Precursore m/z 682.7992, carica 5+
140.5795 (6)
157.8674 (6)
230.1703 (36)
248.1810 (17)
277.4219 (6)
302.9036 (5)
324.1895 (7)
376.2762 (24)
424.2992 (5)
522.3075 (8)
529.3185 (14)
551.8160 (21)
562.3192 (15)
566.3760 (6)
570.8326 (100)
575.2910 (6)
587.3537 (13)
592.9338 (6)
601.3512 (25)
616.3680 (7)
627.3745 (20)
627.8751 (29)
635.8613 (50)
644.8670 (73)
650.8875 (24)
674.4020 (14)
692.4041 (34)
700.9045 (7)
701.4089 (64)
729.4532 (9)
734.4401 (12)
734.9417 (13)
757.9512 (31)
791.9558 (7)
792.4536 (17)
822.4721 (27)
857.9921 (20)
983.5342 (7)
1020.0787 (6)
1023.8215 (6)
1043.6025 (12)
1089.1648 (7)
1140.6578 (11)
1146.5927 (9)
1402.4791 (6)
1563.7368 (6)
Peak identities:
- 230.1703: intact tag
- 376.2762: y1
- 522.3075: y7^2
- 551.8160: b7^2
- 562.3192: y8-NH3^2
- 570.8326: y8^2
- 601.3512: b8^2
- 627.3745: y9^2
- 627.8751: y9^2+i
- 635.8613: b9-H2O^2
- 644.8670: b9^2
- 692.4041: b10-H2O^2
- 701.4089: b10^2
- 734.4401: y11^2
- 734.9417: y11^2+i
- 757.9512: b11^2
- 791.9558: y12^2
- 822.4721: b12^2
- 857.9921: b13^2
- 1043.6025: y7
- 1140.6578: y8
Best candidate: (+229.16)-K(+229.16)EGNASGVSLLEALDTILPPTRPTDK(+229.16)
Confidence: 99%
Modifications: a TMT 6/10/11-plex tag on the N-terminus, a TMT 6/10/11-plex tag on K1 and a TMT 6/10/11-plex tag on K26 | Formula: C142[13C]12H260N35[15N]3O47 | Theoretical neutral mass: 3408.9437 Da | Precursor mass error: +4.7 ppm | Share of listed intensity explained: 74% | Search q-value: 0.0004 | Neutral mass: 3408.960 Da

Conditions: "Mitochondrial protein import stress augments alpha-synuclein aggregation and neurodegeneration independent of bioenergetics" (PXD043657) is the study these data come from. The sample was prepared from Mus musculus. Sample details: material: spinal cord, Triton X-100 insoluble fraction; extract: 0.5% Triton X-100 insoluble fraction. The peptides come from proteins digested with trypsin. What were the spectra measured on? Orbitrap Fusion Lumos.